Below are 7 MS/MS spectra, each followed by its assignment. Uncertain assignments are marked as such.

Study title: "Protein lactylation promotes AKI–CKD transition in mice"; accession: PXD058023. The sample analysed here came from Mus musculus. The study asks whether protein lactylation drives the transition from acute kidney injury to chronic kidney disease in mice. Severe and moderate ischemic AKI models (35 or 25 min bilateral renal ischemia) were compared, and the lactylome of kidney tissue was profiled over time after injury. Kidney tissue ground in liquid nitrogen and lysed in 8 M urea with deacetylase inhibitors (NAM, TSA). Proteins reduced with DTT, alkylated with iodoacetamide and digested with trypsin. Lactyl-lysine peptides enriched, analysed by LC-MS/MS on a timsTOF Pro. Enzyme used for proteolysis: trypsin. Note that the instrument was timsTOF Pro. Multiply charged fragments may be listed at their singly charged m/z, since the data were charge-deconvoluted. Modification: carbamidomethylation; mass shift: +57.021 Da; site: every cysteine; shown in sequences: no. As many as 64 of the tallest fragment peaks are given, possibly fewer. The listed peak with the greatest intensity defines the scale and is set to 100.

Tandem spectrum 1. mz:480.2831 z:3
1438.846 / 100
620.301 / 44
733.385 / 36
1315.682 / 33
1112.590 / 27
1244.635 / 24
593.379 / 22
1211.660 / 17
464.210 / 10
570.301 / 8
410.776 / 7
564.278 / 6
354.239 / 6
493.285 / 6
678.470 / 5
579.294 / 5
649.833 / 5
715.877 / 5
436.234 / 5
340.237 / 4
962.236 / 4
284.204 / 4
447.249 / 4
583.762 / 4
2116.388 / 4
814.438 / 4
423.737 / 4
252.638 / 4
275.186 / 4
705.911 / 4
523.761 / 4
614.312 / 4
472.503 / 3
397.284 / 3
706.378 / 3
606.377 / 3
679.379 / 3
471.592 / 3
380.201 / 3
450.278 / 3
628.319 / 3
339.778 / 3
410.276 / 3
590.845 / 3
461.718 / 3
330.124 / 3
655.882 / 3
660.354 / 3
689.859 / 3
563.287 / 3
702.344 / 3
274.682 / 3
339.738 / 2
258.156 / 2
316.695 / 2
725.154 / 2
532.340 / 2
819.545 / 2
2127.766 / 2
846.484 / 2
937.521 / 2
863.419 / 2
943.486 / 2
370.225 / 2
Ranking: {"K(hib)KHLIIGVSSDR": "55%", "KK(hib)HLIIGVSSDR": "35%"}
Localization is not certain.
Source protein: ATP synthase F(1) complex subunit gamma, mitochondrial (Atp5f1c, Q91VR2); Species: Mus musculus; Measured neutral mass: 1437.827 Da
Annotated peaks (best match): [(464.210, "y4"), (563.287, "y5"), (620.301, "y6"), (733.385, "y7"), (423.737, "y8^2+"), (593.379, "b4"), (819.545, "b6"), (410.276, "b6^2+"), (1438.846, "parent"), (397.284, "LIIG internal")]

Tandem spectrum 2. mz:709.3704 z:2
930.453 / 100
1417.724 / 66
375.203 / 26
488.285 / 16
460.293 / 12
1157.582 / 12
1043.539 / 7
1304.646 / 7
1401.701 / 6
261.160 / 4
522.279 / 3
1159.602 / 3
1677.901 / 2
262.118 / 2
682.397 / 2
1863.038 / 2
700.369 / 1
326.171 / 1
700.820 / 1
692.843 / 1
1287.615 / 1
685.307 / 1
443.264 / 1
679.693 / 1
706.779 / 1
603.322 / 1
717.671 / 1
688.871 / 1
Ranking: {"IFNIPDEK(hib)EAR": "80%", "something unlisted": "20%"}
Measured neutral mass: 1416.726 Da
Annotated peaks: [(930.453, "y7"), (1157.582, "y9"), (1304.646, "y10"), (261.160, "b2"), (375.203, "b3"), (488.285, "b4"), (700.369, "b6"), (1043.539, "b8"), (522.279, "b8^2+"), (1287.615, "y10-NH3"), (460.293, "a4"), (262.118, "FN internal"), (326.171, "IPD internal"), (685.307, "PDEK(hib)E internal")]

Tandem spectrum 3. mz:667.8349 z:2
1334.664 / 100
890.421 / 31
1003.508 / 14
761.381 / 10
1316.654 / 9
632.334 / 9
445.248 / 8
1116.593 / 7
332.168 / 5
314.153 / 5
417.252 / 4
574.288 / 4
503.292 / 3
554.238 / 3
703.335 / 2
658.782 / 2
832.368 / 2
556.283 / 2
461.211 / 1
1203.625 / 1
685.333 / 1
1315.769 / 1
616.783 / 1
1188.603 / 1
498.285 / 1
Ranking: {"MSLIEEEGGK(hib)R": "90%"}
Mass error: +0.4 ppm; Share of listed intensity explained: 92%; Source protein: Glycogen phosphorylase, liver form (Pygl, Q9ET01); Species: Mus musculus; Measured neutral mass: 1333.655 Da; Order taken from the database: G8-R11
Annotated peaks: [(503.292, "y4"), (632.334, "y5"), (761.381, "y6"), (890.421, "y7"), (1003.508, "y8"), (1116.593, "y9"), (1203.625, "y10"), (332.168, "b3"), (445.248, "b4"), (574.288, "b5"), (703.335, "b6"), (832.368, "b7"), (314.153, "b3-H2O"), (556.283, "b5-H2O"), (685.333, "b6-H2O"), (417.252, "a4"), (1334.664, "parent")]

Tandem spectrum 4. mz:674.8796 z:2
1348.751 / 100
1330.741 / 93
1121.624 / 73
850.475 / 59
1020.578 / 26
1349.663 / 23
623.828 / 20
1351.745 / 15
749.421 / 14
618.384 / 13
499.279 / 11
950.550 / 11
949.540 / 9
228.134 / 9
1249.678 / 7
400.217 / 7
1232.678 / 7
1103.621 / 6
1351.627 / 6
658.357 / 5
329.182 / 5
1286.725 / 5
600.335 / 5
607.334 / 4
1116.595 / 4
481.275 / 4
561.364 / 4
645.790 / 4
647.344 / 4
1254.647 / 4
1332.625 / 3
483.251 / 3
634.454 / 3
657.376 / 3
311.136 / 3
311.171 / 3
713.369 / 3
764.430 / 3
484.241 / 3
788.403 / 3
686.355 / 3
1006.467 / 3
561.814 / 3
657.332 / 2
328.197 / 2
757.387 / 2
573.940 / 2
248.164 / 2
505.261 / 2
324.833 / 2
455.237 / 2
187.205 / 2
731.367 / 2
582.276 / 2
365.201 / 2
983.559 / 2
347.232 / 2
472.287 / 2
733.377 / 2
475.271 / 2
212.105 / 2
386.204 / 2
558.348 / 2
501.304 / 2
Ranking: {"VQTAVTMGK(hib)VTK": "90%"}
Mass error: +1.1 ppm; Share of listed intensity explained: 59%; Measured neutral mass: 1347.745 Da; Order taken from the database: T11-K12
Annotated peaks: [(248.164, "y2"), (347.232, "y3"), (561.364, "y4"), (618.384, "y5"), (749.421, "y6"), (850.475, "y7"), (949.540, "y8"), (475.271, "y8^2+"), (1020.578, "y9"), (1121.624, "y10"), (1249.678, "y11"), (228.134, "b2"), (329.182, "b3"), (400.217, "b4"), (499.279, "b5"), (600.335, "b6"), (731.367, "b7"), (788.403, "b8"), (1103.621, "y10-H2O"), (1232.678, "y11-NH3"), (311.171, "b3-H2O"), (481.275, "b5-H2O"), (713.369, "b7-H2O"), (1348.751, "parent")]

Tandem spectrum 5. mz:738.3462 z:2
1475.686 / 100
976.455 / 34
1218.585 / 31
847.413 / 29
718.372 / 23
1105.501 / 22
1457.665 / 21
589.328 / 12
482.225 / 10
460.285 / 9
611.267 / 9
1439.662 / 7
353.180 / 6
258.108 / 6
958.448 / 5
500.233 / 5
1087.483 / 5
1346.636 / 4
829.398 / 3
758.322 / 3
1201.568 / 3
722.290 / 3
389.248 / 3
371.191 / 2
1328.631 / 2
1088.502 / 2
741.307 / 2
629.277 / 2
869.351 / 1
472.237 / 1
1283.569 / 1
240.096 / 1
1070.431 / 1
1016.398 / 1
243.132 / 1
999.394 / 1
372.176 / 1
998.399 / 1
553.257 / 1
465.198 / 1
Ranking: {"EQLEEEEEAK(hib)R": "90%"}
Mass error: -0.6 ppm; Share of listed intensity explained: 90%; Source protein: Myosin-9 (Myh9, Q8VDD5); Species: Mus musculus; Measured neutral mass: 1474.678 Da; Order taken from the database: K10-R11
Annotated peaks: [(389.248, "y2"), (460.285, "y3"), (589.328, "y4"), (718.372, "y5"), (847.413, "y6"), (976.455, "y7"), (1105.501, "y8"), (553.257, "y8^2+"), (1218.585, "y9"), (1346.636, "y10"), (258.108, "b2"), (371.191, "b3"), (500.233, "b4"), (629.277, "b5"), (758.322, "b6"), (1016.398, "b8"), (829.398, "y6-H2O"), (958.448, "y7-H2O"), (1087.483, "y8-H2O"), (1201.568, "y9-NH3"), (1328.631, "y10-H2O"), (240.096, "b2-H2O"), (353.180, "b3-H2O"), (482.225, "b4-H2O"), (611.267, "b5-H2O"), (869.351, "b7-H2O"), (998.399, "b8-H2O"), (1283.569, "b10-H2O"), (472.237, "a4"), (1475.686, "parent"), (243.132, "LE internal"), (372.176, "LEE internal"), (999.394, "b8-H2O isotope")]

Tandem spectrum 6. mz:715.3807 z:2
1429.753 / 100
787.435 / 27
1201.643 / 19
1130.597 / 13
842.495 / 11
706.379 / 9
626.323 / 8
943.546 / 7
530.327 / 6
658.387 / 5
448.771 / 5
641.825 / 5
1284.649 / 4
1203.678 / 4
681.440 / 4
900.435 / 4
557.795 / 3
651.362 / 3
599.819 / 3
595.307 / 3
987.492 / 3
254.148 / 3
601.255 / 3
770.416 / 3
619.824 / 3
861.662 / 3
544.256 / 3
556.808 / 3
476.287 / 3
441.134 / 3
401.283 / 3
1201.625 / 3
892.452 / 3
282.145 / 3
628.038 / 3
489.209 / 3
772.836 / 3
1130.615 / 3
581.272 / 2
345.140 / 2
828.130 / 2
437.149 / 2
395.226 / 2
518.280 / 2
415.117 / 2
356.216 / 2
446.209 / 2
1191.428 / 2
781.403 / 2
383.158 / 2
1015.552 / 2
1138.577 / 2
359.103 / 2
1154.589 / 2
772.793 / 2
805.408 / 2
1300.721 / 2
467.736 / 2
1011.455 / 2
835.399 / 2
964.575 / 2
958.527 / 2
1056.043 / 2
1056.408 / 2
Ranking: {"EVAEK(hib)EQELLR": "90%"}
Mass error: +0.6 ppm; Share of listed intensity explained: 57%; Source protein: Guanylate-binding protein 9 (Gbp9, Q8BTS3); Species: Mus musculus; Measured neutral mass: 1428.747 Da; Order taken from the database: E4-K5, L9-R11
Annotated peaks: [(401.283, "y3"), (530.327, "y4"), (658.387, "y5"), (787.435, "y6"), (1130.597, "y8"), (1201.643, "y9"), (1300.721, "y10"), (900.435, "b7"), (770.416, "y6-NH3"), (556.808, "y8-H2O^2+"), (282.145, "b3-H2O"), (1011.455, "b8-H2O"), (706.379, "parent-H2O^2+"), (1429.753, "parent"), (356.216, "ELL internal")]

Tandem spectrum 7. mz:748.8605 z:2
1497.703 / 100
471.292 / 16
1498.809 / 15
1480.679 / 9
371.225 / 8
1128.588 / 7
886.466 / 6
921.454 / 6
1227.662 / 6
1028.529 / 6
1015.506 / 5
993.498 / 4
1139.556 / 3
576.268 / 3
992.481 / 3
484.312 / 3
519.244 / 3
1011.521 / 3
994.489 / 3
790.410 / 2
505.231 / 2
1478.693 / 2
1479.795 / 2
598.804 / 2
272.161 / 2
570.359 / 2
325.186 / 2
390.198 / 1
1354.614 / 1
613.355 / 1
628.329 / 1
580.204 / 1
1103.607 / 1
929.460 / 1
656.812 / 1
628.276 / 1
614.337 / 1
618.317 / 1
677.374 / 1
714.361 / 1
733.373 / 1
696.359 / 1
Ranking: {"DEIFATSK(hib)ENEK": "40%", "something unlisted": "60%"}
Measured neutral mass: 1495.706 Da
Annotated peaks: [(390.198, "y3"), (519.244, "y4"), (733.373, "y5"), (921.454, "y7"), (992.481, "y8"), (1139.556, "y9"), (505.231, "b4"), (576.268, "b5"), (618.317, "y10-NH3^2+")]